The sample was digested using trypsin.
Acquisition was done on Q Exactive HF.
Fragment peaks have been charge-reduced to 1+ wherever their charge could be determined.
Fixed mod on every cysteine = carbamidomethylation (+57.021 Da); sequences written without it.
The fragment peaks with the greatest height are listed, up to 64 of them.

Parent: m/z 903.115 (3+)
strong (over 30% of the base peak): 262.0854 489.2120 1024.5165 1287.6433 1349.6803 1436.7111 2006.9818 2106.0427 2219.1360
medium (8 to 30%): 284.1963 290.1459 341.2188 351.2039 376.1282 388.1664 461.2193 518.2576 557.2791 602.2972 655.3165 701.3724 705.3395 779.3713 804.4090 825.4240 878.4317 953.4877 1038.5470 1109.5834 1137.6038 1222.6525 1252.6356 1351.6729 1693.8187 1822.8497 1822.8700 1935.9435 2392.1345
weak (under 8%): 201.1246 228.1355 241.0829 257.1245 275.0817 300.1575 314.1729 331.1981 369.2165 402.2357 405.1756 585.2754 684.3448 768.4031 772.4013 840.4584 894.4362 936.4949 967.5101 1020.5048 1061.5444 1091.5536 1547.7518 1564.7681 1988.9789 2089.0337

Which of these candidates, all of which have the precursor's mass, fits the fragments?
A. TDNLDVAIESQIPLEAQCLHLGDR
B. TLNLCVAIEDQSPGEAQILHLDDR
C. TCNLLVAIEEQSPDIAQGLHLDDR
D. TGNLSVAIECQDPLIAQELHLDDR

Choose C, TCNLLVAIEEQSPDIAQGLHLDDR.

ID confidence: secure
Fragment ions:
| m/z | ion |
|---|---|
| 1349.6803 | y12 |
| 1436.7111 | y13 |
| 2006.9818 | y18 |
| 2106.0427 | y19 |
| 1024.5165 | y9 |
| 2219.1360 | y20 |
| 489.2120 | b4 |
| 262.0854 | b2 |
| 825.4240 | y7 |
| 1935.9435 | y17 |
| 655.3165 | y5 |
| 290.1459 | y2 |
| 376.1282 | b3 |
| 1822.8497 | y16 |
| 953.4877 | y8 |
| 1137.6038 | y10 |
| 602.2972 | b5 |
| 1693.8187 | y15 |
| 341.2188 | internal NLL |
| 461.2193 | a4 |
| 518.2576 | y4 |
| 284.1963 | internal LVA |
| 388.1664 | internal CNL |
| 1252.6356 | y11 |
| 701.3724 | b6 |
| 405.1756 | y3 |
| 1988.9789 | y18-H2O |
| 257.1245 | internal AQG |
| 2089.0337 | y19-NH3 |
| 768.4031 | y6 |
| 684.3448 | b6-NH3 |
| 585.2754 | b5-NH3 |
| 275.0817 | internal CN |
| 1547.7518 | y14-NH3 |
| 1564.7681 | y14 |
| 314.1729 | internal AIE |
| 228.1355 | internal NL |
| 300.1575 | internal DIA |
| 772.4013 | b7 |